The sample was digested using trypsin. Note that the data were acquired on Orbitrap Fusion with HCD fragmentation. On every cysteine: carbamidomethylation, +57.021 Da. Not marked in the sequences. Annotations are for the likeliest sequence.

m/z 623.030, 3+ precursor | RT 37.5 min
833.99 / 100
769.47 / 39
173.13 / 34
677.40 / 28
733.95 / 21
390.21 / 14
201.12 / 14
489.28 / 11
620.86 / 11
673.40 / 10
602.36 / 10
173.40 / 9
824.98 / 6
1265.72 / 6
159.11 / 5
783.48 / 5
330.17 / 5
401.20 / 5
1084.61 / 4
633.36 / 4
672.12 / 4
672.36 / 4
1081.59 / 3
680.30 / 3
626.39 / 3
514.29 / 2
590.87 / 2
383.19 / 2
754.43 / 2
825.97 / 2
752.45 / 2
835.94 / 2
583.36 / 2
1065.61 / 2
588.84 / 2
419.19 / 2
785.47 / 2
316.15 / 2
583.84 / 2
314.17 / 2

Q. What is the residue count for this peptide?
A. A total of 18 residues.

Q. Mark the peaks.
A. 390.21 (y4) | 489.28 (y5) | 602.36 (y6) | 673.40 (y7) | 1084.61 (y11) | 620.86 (y12²⁺) | 677.40 (y13²⁺) | 733.95 (y14²⁺) | 769.47 (y15²⁺) | 833.99 (y16²⁺) | 201.12 (b2) | 330.17 (b3) | 401.20 (b4) | 514.29 (b5) | 783.48 (b7) | 1081.59 (b10) | 1265.72 (b12) | 633.36 (b12²⁺) | 824.98 (y16-H2O²⁺) | 383.19 (b4-H2O) | 588.84 (b11-H2O²⁺) | 173.13 (a2) | 314.17 (IEA internal)

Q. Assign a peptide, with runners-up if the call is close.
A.
- SIEAILRPNSLALVGASR (prob. 0.99)

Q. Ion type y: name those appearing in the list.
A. y4, y5, y6, y7, y11, y12, y13, y14, y15 and y16.

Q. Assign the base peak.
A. The ion at m/z 833.99 is y16²⁺, corresponding to the last 16 residues (EAILRPNSLALVGASR), charge 2+.